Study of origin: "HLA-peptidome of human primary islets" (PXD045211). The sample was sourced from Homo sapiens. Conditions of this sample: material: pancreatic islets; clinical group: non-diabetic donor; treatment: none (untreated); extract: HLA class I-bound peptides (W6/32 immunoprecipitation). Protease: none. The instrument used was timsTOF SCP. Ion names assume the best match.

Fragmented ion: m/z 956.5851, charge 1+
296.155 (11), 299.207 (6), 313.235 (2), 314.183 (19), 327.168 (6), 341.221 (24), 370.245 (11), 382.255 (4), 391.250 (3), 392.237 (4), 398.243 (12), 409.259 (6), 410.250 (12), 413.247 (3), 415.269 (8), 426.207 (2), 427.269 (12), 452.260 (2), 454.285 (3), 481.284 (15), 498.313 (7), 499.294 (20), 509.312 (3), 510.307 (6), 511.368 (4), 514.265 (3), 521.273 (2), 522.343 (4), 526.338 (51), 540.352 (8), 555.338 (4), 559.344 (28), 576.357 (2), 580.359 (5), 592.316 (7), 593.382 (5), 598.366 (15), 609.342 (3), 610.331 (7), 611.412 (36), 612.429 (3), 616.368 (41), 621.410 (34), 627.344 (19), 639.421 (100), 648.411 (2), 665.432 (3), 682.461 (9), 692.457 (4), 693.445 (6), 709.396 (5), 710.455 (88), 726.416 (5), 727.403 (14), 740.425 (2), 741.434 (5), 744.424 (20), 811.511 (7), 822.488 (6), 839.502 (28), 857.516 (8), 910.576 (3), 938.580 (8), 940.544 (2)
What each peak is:
y5 559.344
y6 +G 616.368
y7 +Q 744.424
y8 +L 857.516
b3 +VLQ 341.221
b4 +G 398.243
b5 +K 526.338
b6 +L 639.421
b7 +A 710.455
b8 +E 839.502
y4-H2O 413.247
y6-H2O 598.366
y7-H2O 726.416
y7-NH3 727.403
b5-NH3 509.312
b6-H2O 621.410
b7-H2O 692.457
b7-NH3 693.445
b8-NH3 822.488
a4 370.245
a7 682.461
a8 811.511
p-H2O 938.580
int GKL 299.207
int QGK 314.183
int LQGK 427.269
Candidate peptides:
1. VLQGKLAEV (99%)
Modified residues: none
Molecular formula: C43H77N11O13
Monoisotopic mass: 955.5702 Da
Share of listed intensity explained: 70%
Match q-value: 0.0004
From protein: Microtubule-actin cross-linking factor 1, isoforms 1/2/3/4/5 (MACF1, Q9UPN3)
Taxon: Homo sapiens
Observed mass: 955.578 Da
Order not shown by the fragments: none